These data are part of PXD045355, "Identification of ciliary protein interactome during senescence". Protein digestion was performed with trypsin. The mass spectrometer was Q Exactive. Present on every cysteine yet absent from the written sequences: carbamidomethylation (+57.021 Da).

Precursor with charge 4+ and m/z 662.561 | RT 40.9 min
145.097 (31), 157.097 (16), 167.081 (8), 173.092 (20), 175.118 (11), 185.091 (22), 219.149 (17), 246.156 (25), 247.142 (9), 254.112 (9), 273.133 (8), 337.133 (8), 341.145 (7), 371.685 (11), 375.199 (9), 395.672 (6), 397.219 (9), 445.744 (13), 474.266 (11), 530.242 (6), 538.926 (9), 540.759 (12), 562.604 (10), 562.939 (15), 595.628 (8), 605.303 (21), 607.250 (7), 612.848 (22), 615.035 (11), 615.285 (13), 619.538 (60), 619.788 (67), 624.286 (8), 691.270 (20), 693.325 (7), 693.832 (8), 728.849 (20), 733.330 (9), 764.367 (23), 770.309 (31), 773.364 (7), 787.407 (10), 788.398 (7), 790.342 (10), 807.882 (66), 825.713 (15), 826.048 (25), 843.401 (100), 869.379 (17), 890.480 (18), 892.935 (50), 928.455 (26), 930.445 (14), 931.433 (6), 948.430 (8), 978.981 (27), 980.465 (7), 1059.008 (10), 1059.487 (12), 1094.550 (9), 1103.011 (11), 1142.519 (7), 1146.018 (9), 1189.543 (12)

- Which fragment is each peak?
  175.118 = y1+ +R; 246.156 = y2+ +A; 375.199 = y3+ +E; 474.266 = y4+ +V; 605.303 = y5+ +M; 371.685 = y6++ +H; 843.401 = y7+ +T; 930.445 = y8+ +S; 1142.519 = y10+ +PD; 693.325 = y12++ +SR; 728.849 = y13++ +A; 764.367 = y14++ +A; 807.882 = y15++ +S; 538.926 = y15+++; 562.604 = y16+++ +A; 892.935 = y17++ +V; 595.628 = y17+++; 928.455 = y18++ +A; 978.981 = y19++ +T; 1146.018 = y22++ +SSC; 1189.543 = y23++ +S; 825.713 = y24+++ +P; 619.538 = y24++++; 173.092 = b2+ +TA; 691.270 = b7+; 145.097 = a2+; 157.097 = internal PS-CO; 167.081 = internal PS-H2O; 185.091 = internal PS; 562.939 = y16+++ isotope; 619.788 = y24++++ isotope; 693.832 = y12++ isotope; 826.048 = y24+++ isotope

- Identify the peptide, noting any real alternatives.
  - TAPSSSCTAVASAASRPDSTHMVEAR, 99%